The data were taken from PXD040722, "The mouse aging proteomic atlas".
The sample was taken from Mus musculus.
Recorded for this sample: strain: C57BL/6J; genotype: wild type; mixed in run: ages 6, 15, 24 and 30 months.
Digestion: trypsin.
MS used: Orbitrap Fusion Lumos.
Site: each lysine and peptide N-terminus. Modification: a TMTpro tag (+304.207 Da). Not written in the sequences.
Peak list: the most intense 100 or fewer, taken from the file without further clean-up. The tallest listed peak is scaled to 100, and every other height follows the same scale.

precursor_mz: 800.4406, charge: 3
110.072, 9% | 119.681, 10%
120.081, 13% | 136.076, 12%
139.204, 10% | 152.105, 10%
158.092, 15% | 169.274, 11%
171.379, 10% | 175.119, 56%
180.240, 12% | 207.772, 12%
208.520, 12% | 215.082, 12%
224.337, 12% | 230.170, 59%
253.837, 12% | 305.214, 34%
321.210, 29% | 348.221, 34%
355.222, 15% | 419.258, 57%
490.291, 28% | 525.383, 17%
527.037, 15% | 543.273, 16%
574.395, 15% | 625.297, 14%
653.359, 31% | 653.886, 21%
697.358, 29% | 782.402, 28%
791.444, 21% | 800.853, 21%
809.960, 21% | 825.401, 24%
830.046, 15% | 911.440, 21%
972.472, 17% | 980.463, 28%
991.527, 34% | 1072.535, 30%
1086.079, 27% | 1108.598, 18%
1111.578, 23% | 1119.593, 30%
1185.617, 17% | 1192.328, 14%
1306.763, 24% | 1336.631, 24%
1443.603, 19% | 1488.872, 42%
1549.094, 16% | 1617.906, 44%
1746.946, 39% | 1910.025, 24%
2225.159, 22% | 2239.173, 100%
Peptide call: NAYEES(-18.01)LDQLETLKR 90%
Modified residues: dehydration on S6
Mass error: +0.4 ppm
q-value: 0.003
Observed mass: 2398.300 Da
Residues the ladder does not order: D8-Q9, L10-K14
Matched peaks:
136.076	Imm-Y
158.092	y1-NH3
175.119	y1
305.214	whole tag
419.258	b1
490.291	b2
653.359	b3
653.886	y8^2
782.402	b4
911.440	b5
980.463	b6
1306.763	y8
1336.631	b9
1488.872	y10
1617.906	y11
1746.946	y12
1910.025	y13